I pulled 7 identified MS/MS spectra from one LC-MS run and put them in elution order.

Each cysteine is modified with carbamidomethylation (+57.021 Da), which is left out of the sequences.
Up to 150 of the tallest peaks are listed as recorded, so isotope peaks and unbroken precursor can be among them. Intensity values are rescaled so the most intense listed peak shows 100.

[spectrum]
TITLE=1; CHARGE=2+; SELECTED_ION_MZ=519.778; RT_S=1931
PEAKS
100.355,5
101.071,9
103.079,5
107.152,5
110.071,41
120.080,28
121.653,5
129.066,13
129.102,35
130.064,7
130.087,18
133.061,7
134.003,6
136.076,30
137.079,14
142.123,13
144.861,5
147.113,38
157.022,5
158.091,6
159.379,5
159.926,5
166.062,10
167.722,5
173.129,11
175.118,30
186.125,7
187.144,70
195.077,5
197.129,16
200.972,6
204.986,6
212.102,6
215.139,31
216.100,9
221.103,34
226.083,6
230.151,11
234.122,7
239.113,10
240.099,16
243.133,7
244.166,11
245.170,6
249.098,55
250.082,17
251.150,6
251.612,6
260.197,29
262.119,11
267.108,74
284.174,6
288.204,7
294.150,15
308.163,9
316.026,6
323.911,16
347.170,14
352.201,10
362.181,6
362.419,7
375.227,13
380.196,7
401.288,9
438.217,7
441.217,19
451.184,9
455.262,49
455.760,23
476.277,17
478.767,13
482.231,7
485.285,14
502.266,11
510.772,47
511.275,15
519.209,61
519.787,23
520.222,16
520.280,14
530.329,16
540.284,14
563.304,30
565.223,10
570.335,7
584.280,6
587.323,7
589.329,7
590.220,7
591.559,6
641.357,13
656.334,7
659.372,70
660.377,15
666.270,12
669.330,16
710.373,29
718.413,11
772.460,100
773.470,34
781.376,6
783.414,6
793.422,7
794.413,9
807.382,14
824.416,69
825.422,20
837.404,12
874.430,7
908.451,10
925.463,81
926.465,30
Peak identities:
147.11 → y1 +K
260.20 → y2 +I
375.23 → y3 +D
476.28 → y4 +T
563.30 → y5 +S
710.37 → y6 +F
824.42 → y7 +N
925.46 → y8 +T
215.14 → b2 +IT
129.10 → y1-H2O
130.09 → y1-NH3
807.38 → y7-NH3
197.13 → b2-H2O
874.43 → b8-H2O
187.14 → a2
510.77 → precursor-H2O 2+
451.18 → FSTD internal
120.08 → Imm-F
511.28 → precursor-H2O 2+ isotope
825.42 → y7 isotope
926.47 → y8 isotope
Peptide: ITNFSTDIK
How sure: firm, 99%
Could also be: none
Calculated monoisotopic mass: 1037.5393 Da

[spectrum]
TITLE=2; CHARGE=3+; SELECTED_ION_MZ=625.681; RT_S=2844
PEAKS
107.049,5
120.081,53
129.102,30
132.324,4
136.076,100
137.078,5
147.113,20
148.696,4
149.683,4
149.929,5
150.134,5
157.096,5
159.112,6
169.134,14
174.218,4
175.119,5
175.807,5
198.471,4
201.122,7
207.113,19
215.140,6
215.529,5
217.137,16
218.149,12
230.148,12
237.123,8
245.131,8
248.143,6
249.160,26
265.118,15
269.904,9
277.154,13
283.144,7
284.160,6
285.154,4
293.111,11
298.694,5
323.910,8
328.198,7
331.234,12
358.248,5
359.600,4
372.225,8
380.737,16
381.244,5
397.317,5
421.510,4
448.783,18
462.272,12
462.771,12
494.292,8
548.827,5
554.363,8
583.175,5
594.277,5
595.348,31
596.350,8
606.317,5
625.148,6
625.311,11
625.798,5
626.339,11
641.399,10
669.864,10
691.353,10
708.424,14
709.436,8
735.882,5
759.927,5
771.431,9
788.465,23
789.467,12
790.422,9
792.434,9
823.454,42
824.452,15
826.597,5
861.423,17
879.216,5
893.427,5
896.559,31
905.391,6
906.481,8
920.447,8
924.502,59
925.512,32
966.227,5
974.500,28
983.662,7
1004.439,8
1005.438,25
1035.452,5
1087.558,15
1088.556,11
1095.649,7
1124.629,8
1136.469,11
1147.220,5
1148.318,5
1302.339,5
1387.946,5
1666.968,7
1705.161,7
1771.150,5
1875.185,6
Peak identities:
147.11 → y1 +K
218.15 → y2 +A
331.23 → y3 +L
494.29 → y4 +Y
595.35 → y5 +T
708.42 → y6 +I
823.45 → y7 +D
924.50 → y8 +T
1087.56 → y9 +Y
230.15 → b2 +KT
358.25 → b3 +K
554.36 → b5 +PV
641.40 → b6 +S
788.47 → b7 +F
129.10 → y1-H2O
201.12 → y2-NH3
906.48 → y8-H2O
771.43 → b7-NH3
215.14 → IT internal
237.12 → YT-CO internal
249.16 → YL-CO internal
265.12 → YT internal
277.15 → YL internal
284.16 → PVS internal
120.08 → Imm-F
136.08 → Imm-Y
137.08 → Imm-Y isotope
596.35 → y5 isotope
789.47 → b7 isotope
824.45 → y7 isotope
925.51 → y8 isotope
1088.56 → y9 isotope
Peptide: KTKPVSFYTDITYLAK
How sure: firm, 99%
Could also be: none
Calculated monoisotopic mass: 1874.0190 Da

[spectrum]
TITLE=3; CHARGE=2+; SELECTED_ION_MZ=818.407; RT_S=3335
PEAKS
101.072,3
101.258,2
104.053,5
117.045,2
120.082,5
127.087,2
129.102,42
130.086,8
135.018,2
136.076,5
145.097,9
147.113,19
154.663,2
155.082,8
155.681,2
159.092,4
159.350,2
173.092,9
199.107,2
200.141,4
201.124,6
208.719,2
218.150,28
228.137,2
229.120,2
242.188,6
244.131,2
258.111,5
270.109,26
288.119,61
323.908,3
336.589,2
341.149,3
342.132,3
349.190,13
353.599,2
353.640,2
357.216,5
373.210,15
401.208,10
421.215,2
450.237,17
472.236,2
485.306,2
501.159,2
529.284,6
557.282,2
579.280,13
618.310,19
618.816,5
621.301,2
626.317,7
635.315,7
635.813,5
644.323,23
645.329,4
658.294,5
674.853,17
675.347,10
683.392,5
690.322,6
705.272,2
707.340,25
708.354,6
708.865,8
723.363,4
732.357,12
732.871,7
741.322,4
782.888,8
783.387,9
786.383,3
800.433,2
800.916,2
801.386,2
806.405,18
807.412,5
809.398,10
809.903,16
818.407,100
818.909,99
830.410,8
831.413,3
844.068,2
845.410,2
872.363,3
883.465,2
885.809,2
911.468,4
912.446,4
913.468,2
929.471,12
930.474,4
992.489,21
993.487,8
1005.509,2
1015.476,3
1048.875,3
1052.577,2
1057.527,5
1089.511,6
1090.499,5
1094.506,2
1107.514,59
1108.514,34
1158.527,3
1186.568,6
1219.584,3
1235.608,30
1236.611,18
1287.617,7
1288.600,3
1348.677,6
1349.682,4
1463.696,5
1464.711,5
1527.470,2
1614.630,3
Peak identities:
147.11 → y1 +K
218.15 → y2 +A
349.19 → y3 +M
450.24 → y4 +T
579.28 → y5 +E
707.34 → y6 +Q
806.41 → y7 +V
992.49 → y8 +W
1107.51 → y9 +D
1235.61 → y10 +K
618.31 → y10 2+
1348.68 → y11 +L
674.85 → y11 2+
732.36 → y12 2+ +D
782.89 → y13 2+ +T
173.09 → b2 +AT
288.12 → b3 +D
401.21 → b4 +L
644.32 → b6 +KD
830.41 → b7 +W
929.47 → b8 +V
1057.53 → b9 +Q
1186.57 → b10 +E
1287.62 → b11 +T
129.10 → y1-H2O
130.09 → y1-NH3
200.14 → y2-H2O
201.12 → y2-NH3
690.32 → y6-NH3
1089.51 → y9-H2O
1090.50 → y9-NH3
723.36 → y12-H2O 2+
155.08 → b2-H2O
270.11 → b3-H2O
626.32 → b6-H2O
911.47 → b8-H2O
912.45 → b8-NH3
635.32 → b11-H2O 2+
145.10 → a2
373.21 → a4
809.40 → precursor-H2O 2+
809.90 → precursor-NH3 2+
818.41 → precursor 2+
242.19 → LK internal
244.13 → KD internal
258.11 → QE internal
357.22 → DLK internal
101.07 → Imm-Q
104.05 → Imm-M
159.09 → Imm-W
618.82 → y10 2+ isotope
635.81 → b11-H2O 2+ isotope
645.33 → b6 isotope
783.39 → y13 2+ isotope
807.41 → y7 isotope
818.91 → precursor 2+ isotope
831.41 → b7 isotope
930.47 → b8 isotope
993.49 → y8 isotope
1108.51 → y9 isotope
1236.61 → y10 isotope
1349.68 → y11 isotope
Peptide: ATDLKDWVQETMAK
How sure: firm, 99%
Could also be: none
Calculated monoisotopic mass: 1634.7974 Da

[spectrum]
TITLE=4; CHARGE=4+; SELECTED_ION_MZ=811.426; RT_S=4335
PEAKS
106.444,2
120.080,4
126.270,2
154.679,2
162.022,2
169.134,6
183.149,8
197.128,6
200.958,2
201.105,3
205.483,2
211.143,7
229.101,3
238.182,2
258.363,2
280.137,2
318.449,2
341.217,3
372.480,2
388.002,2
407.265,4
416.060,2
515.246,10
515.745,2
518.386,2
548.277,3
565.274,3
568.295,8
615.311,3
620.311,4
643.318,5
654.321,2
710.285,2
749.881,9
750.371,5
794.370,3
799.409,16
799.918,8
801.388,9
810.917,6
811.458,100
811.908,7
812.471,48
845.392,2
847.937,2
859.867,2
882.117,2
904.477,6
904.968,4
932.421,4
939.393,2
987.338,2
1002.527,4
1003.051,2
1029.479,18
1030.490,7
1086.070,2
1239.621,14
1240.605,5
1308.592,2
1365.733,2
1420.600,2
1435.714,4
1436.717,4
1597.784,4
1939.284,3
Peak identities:
654.32 → y6
801.39 → y7 +F
932.42 → y8 +M
1029.48 → y9 +P
515.25 → y9 2+
1239.62 → y11 +PL
620.31 → y11 2+
1435.71 → y13 +PV
845.39 → b7
565.27 → b10 2+ +VGQ
643.32 → b12 2+ +VG
749.88 → b14 2+ +VN
1597.78 → b15 +V
799.41 → b15 2+
847.94 → b16 2+ +P
904.48 → b17 2+ +I
1002.53 → b19 2+ +PV
169.13 → VP-CO internal
183.15 → PI-CO internal
197.13 → VP internal
201.11 → PM-CO internal
211.14 → PI internal
229.10 → PM internal
407.27 → VPIP internal
120.08 → Imm-F
515.75 → y9 2+ isotope
799.92 → b15 2+ isotope
1030.49 → y9 isotope
1436.72 → y13 isotope
Peptide: KYAHMVDVGQVGVNVPIPVPLPMFSFTGSR
How sure: good, 90%
Could also be: none
Calculated monoisotopic mass: 3241.6780 Da

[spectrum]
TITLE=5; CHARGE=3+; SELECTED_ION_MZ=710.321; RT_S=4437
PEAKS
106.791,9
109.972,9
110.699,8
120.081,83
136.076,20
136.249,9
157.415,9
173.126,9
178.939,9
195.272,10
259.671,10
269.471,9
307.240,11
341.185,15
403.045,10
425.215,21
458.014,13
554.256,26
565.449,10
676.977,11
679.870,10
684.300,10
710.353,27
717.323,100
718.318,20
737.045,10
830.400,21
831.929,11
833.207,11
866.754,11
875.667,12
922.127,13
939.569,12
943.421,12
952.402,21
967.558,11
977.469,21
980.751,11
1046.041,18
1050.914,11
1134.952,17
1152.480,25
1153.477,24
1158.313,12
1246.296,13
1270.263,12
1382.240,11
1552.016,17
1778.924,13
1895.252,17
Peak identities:
425.22 → y3 +YSR
554.26 → y4 +E
717.32 → y5 +Y
830.40 → y6 +I
977.47 → y7 +F
952.40 → b8
1152.48 → b10 +AE
120.08 → Imm-F
136.08 → Imm-Y
1153.48 → b10 isotope
Peptide: DSDPDKFFAEFIYEYSR
How sure: good, 90%
Could also be: none
Calculated monoisotopic mass: 2127.9426 Da

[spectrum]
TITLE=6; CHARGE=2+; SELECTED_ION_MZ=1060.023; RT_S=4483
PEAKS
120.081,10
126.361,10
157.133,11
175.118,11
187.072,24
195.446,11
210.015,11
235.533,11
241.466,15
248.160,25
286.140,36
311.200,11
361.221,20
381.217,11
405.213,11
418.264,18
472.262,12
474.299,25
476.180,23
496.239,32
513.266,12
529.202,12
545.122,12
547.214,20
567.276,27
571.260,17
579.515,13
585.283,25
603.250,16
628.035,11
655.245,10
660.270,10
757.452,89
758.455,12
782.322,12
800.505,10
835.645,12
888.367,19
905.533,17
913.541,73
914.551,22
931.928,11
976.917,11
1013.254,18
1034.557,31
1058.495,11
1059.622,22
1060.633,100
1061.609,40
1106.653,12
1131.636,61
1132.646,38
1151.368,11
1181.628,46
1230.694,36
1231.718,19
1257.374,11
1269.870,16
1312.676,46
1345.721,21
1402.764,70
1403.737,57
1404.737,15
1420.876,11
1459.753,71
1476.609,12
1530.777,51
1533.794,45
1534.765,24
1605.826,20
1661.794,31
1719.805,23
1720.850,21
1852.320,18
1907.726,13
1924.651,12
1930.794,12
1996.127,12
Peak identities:
248.16 → y2 +TK
418.26 → y4 +AV
905.53 → y9
1034.56 → y10 +E
1181.63 → y11 +F
1312.68 → y12 +M
1459.75 → y13 +F
1530.78 → y14 +A
1661.79 → y15 +M
571.26 → b6-H2O
157.13 → a2
120.08 → Imm-F
Peptide: IADGTMAFMFESSLSLAVTK
How sure: good, 90%
Could also be: none
Calculated monoisotopic mass: 2118.0377 Da

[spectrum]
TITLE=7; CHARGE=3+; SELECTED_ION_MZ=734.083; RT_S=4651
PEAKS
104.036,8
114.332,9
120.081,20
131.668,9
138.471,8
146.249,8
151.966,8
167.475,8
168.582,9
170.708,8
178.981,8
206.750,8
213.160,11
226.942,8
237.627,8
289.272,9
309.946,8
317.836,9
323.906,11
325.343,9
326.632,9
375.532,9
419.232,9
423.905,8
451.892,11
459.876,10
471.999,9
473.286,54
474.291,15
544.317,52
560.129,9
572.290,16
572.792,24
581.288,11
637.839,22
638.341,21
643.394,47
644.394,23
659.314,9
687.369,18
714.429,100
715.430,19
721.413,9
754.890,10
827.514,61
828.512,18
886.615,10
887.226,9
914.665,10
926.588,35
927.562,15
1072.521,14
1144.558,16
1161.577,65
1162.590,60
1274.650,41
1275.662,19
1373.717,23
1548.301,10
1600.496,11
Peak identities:
473.29 → y4
544.32 → y5 +A
643.39 → y6 +V
714.43 → y7 +A
827.51 → y8 +L
926.59 → y9 +V
1161.58 → b10
581.29 → b10 2+
1274.65 → b11 +I
637.84 → b11 2+
1373.72 → b12 +V
687.37 → b12 2+
1072.52 → b9-H2O
1144.56 → b10-NH3
572.29 → b10-H2O 2+
572.79 → b10-NH3 2+
213.16 → IV internal
419.23 → FSAI internal
120.08 → Imm-F
474.29 → y4 isotope
638.34 → b11 2+ isotope
644.39 → y6 isotope
715.43 → y7 isotope
828.51 → y8 isotope
1162.59 → b10 isotope
1275.66 → b11 isotope
Peptide: KLDELQEFSAIVLAVAGLQR
How sure: good, 90%
Could also be: none
Calculated monoisotopic mass: 2199.2263 Da

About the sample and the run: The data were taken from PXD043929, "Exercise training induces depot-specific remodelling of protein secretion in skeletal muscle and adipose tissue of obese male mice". In terms of species, the sample is from Mus musculus. Sample details: material: visceral (epididymal) adipose tissue explant secretome; treatment: exercise training; health: obese; medium: EX-CELL 325 PF CHO serum-free medium. The protease used was trypsin.